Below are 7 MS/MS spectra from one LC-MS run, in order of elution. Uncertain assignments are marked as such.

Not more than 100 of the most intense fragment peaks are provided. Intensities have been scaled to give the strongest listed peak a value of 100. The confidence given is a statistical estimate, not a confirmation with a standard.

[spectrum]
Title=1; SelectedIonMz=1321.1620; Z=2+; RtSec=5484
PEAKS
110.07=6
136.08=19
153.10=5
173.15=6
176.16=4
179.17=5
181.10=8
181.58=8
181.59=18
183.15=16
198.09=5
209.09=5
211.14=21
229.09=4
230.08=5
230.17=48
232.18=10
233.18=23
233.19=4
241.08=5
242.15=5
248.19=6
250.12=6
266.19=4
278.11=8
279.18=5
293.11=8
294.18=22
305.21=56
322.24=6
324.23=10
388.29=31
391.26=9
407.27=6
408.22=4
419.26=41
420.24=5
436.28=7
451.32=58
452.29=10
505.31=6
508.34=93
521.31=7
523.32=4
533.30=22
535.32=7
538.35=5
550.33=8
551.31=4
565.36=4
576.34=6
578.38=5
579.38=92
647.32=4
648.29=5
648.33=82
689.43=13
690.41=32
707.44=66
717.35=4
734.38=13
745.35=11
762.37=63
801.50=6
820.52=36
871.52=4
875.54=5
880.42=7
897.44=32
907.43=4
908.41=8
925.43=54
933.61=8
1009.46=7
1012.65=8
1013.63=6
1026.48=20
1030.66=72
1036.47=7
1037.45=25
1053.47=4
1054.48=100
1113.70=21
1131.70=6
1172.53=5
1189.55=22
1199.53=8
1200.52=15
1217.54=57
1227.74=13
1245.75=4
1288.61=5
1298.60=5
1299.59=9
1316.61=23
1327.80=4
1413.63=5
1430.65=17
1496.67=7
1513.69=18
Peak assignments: 451.32 y1, 508.34 y2, 579.38 y3, 707.44 y4, 820.52 y5, 933.61 y6, 1030.66 y7, 419.26 b1, 533.30 b2, 648.33 b3, 762.37 b4, 925.43 b5, 1054.48 b6, 1217.54 b7, 1316.61 b8, 1430.65 b9, 689.43 y4-H2O, 690.41 y4-NH3, 1013.63 y7-NH3, 1113.70 y8-H3PO4, 1227.74 y9-H3PO4, 745.35 b4-NH3, 907.43 b5-H2O, 908.41 b5-NH3, 1036.47 b6-H2O, 1037.45 b6-NH3, 1199.53 b7-H2O, 1200.52 b7-NH3, 1298.60 b8-H2O, 1299.59 b8-NH3, 1413.63 b9-NH3, 1513.69 b10-H3PO4, 391.26 a1, 505.31 a2, 734.38 a4, 897.44 a5, 1026.48 a6, 1189.55 a7, 1288.61 a8, 183.15 internal-PL-CO, 211.14 internal-PL, 230.08 internal-ND, 242.15 internal-IQ, 250.12 internal-NY-CO, 278.11 internal-NY, 293.11 internal-YE, 324.23 internal-PLI, 452.29 internal-PLIQ, 523.32 internal-PLIQA, 136.08 Imm-Y, 305.21 cleaved tag
Leading candidate: [+304.2071]-NNDNYEYVNT[+79.9663]PLIQAGK[+304.2071]
Assignment confidence: firm, 99%
Other possibilities: none close
Modified residues: a TMTpro tag on the N-terminus, phosphorylation on T10 and a TMTpro tag on K17; Molecular formula: C101[13C]14H180N25[15N]4O39P; Monoisotopic mass: 2640.3082 Da; Precursor mass error: +0.5 ppm; Precursor neutral mass: 2640.309 Da

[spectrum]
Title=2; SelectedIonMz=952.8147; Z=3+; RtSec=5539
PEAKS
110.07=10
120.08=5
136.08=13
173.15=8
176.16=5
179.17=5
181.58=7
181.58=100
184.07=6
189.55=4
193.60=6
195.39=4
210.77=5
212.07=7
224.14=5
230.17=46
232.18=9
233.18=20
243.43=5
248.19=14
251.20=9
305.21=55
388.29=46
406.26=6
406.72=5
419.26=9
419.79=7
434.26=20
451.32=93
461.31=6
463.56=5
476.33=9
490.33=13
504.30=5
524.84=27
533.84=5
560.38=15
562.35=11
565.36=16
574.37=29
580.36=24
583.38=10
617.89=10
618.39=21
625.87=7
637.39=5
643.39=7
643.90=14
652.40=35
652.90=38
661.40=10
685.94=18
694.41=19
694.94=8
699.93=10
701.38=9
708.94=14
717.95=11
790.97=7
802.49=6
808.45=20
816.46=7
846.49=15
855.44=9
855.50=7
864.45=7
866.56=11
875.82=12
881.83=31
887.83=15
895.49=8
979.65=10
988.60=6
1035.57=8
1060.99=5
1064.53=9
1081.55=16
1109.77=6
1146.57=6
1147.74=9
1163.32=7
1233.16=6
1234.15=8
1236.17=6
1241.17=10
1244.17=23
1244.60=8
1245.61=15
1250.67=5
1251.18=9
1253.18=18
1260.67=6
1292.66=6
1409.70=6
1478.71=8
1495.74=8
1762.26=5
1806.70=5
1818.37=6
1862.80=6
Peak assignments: 451.32 y1, 580.36 y2, 694.41 y3, 808.45 y4, 895.49 y5, 1081.55 y7, 434.26 b1, 866.56 b2, 979.65 b3, 490.33 b3++, 562.35 y2-H2O, 524.84 b4-H3PO4++, 1147.74 b5-H3PO4, 574.37 b5-H3PO4++, 617.89 b6-H3PO4++, 661.40 b7-H3PO4++, 701.38 b7-H2O++, 717.95 b8-H3PO4++, 406.26 a1, 136.08 Imm-Y, 305.21 cleaved tag
Leading candidate: [+304.2071]-EK[+304.2071]LS[+79.9663]VSSIY[+79.9663]EGSNNEK[+304.2071]
Assignment confidence: tentative, 45%
Other possibilities: [+304.2071]-EK[+304.2071]LS[+79.9663]VSS[+79.9663]IYEGSNNEK[+304.2071] [speculative, 35%]; [+304.2071]-EK[+304.2071]LSVS[+79.9663]SIY[+79.9663]EGSNNEK[+304.2071] [speculative, 5%]; [+304.2071]-EK[+304.2071]LSVS[+79.9663]S[+79.9663]IYEGSNNEK[+304.2071] [speculative, 5%]
The fragments leave the site open.
Precursor neutral mass: 2855.422 Da

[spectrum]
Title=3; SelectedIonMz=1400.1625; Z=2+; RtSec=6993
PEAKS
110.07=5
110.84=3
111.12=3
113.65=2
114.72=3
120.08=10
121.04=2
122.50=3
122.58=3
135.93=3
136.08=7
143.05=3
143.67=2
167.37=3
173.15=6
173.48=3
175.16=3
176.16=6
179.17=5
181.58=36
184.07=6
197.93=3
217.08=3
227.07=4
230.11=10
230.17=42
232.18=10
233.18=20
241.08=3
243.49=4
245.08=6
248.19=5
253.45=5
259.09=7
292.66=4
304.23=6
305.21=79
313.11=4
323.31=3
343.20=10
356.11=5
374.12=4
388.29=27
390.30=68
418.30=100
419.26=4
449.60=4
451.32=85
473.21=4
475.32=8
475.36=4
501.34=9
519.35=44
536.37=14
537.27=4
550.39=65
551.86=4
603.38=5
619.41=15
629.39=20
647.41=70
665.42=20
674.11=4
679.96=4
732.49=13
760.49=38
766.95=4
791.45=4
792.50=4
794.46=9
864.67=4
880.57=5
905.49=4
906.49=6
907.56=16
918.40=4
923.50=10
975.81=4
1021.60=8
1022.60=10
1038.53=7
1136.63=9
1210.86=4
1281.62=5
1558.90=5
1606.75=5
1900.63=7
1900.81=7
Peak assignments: 451.32 y1, 550.39 y2, 665.42 y3, 794.46 y4, 923.50 y5, 1038.53 y6, 1281.62 y8, 418.30 b1, 519.35 b2, 647.41 b3, 760.49 b4, 907.56 b5, 1021.60 b6, 1136.63 b7, 905.49 y5-H2O, 501.34 b2-H2O, 629.39 b3-H2O, 390.30 a1, 619.41 a3, 732.49 a4, 217.08 internal-ED-CO, 227.07 internal-ED-H2O, 230.11 internal-TQ, 241.08 internal-EE-H2O, 245.08 internal-ED, 259.09 internal-EE, 343.20 internal-TQL, 356.11 internal-EDE-H2O, 374.12 internal-EDE, 120.08 Imm-F, 305.21 cleaved tag, 1022.60 b6 iso1
Leading candidate: [+304.2071]-ITQLFNDT[+79.9663]NSNEDEEDVK[+304.2071]
Assignment confidence: tentative, 60%
Other possibilities: [+304.2071]-ITQLFNDTNS[+79.9663]NEDEEDVK[+304.2071] [tentative, 40%]
The fragments leave the site open.
Precursor neutral mass: 2798.310 Da

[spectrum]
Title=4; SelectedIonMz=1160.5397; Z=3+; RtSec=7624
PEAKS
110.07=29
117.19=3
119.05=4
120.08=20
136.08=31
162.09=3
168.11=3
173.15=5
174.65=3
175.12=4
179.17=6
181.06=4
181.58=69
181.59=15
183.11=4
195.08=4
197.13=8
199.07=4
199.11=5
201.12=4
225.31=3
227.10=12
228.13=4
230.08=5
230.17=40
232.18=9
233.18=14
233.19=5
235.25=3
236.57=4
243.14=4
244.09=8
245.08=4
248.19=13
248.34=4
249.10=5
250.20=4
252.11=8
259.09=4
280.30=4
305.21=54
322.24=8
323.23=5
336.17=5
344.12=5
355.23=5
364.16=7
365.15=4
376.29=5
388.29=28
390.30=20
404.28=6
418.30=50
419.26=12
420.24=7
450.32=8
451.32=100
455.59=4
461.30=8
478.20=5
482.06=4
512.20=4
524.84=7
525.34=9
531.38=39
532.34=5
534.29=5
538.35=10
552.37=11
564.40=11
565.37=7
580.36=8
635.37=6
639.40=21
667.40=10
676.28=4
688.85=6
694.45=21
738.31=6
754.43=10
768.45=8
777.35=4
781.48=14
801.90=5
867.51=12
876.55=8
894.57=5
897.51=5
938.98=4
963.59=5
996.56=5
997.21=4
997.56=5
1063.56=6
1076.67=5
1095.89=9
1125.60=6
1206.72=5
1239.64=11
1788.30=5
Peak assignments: 552.37 y2, 639.40 y3, 754.43 y4, 867.51 y5, 996.56 y6, 1125.60 y7, 1239.64 y8, 688.85 y9++, 801.90 y11++, 418.30 b1, 531.38 b2, 694.45 b3, 781.48 b4, 894.57 b5, 876.55 b5-H2O, 963.59 b6-H3PO4, 1076.67 b7-H3PO4, 390.30 a1, 364.16 internal-PEH, 478.20 internal-PEHN, 635.37 internal-DSK[+304.2071], 110.07 Imm-H, 136.08 Imm-Y, 305.21 cleaved tag, 997.56 y6 iso1
Leading candidate: [+304.2071]-LLYSIS[+79.9663]LES[+79.9663]YDEPEHNEELDSK[+304.2071]T
Assignment confidence: fair, 80%
Other possibilities: [+304.2071]-LLYSIS[+79.9663]LESY[+79.9663]DEPEHNEELDSK[+304.2071]T [speculative, 15%]
The fragments leave the site open.
Precursor neutral mass: 3478.597 Da

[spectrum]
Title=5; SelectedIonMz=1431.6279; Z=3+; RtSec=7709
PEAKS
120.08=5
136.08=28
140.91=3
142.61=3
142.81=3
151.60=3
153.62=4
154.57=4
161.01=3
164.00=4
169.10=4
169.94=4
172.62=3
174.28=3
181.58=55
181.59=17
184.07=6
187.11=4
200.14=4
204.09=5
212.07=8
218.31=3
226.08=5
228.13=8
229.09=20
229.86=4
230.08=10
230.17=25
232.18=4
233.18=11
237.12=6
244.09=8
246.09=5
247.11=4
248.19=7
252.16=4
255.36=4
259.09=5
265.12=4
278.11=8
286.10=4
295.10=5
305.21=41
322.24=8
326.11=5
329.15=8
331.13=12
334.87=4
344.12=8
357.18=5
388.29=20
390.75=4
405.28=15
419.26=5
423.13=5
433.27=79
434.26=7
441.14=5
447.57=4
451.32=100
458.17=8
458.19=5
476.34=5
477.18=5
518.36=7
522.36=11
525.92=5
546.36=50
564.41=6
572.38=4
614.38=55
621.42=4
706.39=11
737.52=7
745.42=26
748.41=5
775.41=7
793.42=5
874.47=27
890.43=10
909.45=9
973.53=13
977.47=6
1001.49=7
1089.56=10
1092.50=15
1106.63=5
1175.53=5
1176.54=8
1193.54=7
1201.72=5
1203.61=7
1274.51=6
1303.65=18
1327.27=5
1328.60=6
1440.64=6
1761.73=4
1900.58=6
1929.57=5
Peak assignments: 451.32 y1, 614.38 y2, 745.42 y3, 874.47 y4, 973.53 y5, 1303.65 y8, 433.27 b1, 546.36 b2, 706.39 b3, 793.42 b4, 775.41 b4-H2O, 890.43 b5-H2O, 977.47 b6-H3PO4, 1092.50 b7-H3PO4, 1193.54 b8-H3PO4, 405.28 a1, 518.36 a2, 200.14 internal-NI-CO, 226.08 internal-EN-H2O, 228.13 internal-NI, 229.09 internal-NN, 230.08 internal-ND, 237.12 internal-TY-CO, 244.09 internal-EN, 246.09 internal-NM, 247.11 internal-TY-H2O, 265.12 internal-TY, 278.11 internal-YN, 329.15 internal-NDV, 331.13 internal-TND, 344.12 internal-NND, 357.18 internal-ENI, 458.17 internal-NNND, 458.19 internal-NDVE, 136.08 Imm-Y, 305.21 cleaved tag
Leading candidate: [+304.2071]-QIC[+57.0215]SDS[+79.9663]DTYTYNNMNNNDVENITNDVEMYK[+304.2071]
Assignment confidence: fair, 70%
Other possibilities: [+304.2071]-QIC[+57.0215]S[+79.9663]DSDTYTYNNMNNNDVENITNDVEMYK[+304.2071] [speculative, 10%]
The fragments leave the site open.
Precursor neutral mass: 4291.862 Da

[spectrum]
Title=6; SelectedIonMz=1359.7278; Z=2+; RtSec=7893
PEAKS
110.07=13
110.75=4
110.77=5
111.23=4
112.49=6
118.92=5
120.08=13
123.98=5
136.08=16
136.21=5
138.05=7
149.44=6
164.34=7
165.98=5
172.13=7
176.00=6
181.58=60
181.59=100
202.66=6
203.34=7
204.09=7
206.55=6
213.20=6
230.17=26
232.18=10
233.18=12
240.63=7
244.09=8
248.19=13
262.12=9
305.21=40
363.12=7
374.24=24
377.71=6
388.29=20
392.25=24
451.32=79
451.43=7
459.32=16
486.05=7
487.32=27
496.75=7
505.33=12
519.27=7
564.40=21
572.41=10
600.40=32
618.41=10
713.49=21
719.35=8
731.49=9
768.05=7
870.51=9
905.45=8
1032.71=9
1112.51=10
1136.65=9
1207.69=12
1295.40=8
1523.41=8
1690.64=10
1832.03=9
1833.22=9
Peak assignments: 451.32 y1, 564.40 y2, 1136.65 y7, 1207.69 y8, 392.25 b1, 505.33 b2, 618.41 b3, 731.49 b4, 487.32 b2-H2O, 600.40 b3-H2O, 713.49 b4-H2O, 305.21 cleaved tag
Leading candidate: [+304.2071]-SILIS[+79.9663]QNEEIASLNEELK[+304.2071]
Assignment confidence: tentative, 50%
Other possibilities: [+304.2071]-S[+79.9663]ILISQNEEIASLNEELK[+304.2071] [tentative, 40%]
The fragments leave the site open.
Precursor neutral mass: 2717.441 Da

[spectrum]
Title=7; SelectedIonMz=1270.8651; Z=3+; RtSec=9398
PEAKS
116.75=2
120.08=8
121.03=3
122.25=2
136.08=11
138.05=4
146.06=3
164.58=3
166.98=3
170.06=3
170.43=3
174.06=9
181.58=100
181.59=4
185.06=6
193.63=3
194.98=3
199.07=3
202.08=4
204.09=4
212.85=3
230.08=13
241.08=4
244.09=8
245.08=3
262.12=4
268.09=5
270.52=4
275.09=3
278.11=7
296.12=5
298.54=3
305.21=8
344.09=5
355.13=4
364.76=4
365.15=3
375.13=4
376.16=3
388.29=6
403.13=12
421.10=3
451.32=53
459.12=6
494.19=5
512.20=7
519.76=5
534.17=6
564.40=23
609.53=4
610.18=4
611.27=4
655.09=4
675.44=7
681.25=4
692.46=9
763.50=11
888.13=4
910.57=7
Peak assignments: 451.32 y1, 564.40 y2, 692.46 y3, 763.50 y4, 910.57 y5, 174.06 b1, 403.13 b3, 534.17 b4, 675.44 y3-NH3, 146.06 a1, 375.13 a3, 376.16 internal-NNF, 610.18 internal-PESS[+79.9663]E, 120.08 Imm-F, 136.08 Imm-Y, 305.21 cleaved tag
Leading candidate: [+42.0106]-MDNMDEENNFNFPESS[+79.9663]EVNYNEEFAQIK[+304.2071]
Assignment confidence: speculative, 30%
Other possibilities: [+42.0106]-MDNMDEENNFNFPES[+79.9663]SEVNYNEEFAQIK[+304.2071] [speculative, 30%]; [+42.0106]-MDNMDEENNFNFPESSEVNY[+79.9663]NEEFAQIK[+304.2071] [speculative, 30%]
The fragments leave the site open.
Precursor neutral mass: 3809.573 Da

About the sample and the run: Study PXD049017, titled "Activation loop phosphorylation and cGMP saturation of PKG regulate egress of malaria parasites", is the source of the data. Source species: Plasmodium falciparum 3D7. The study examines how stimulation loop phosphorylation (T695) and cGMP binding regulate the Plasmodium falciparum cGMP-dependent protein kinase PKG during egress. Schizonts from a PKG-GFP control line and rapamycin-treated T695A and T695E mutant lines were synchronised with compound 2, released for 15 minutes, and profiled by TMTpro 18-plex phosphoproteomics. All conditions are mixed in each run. Sample conditions: strain: 3D7; material: schizonts; treatment: compound 2 for 2 h then washout for 15 min; extract: phosphopeptides (SMOAC TiO2 and Fe-NTA), high pH reversed-phase fraction; tmt mix: PKG-GFP control, pkg T695A and pkg T695E lines (rapamycin treated), 3 biological x 2 technical replicates; fraction: 4. The protein sample was treated with trypsin for digestion. Data were collected with HCD fragmentation on Orbitrap Eclipse.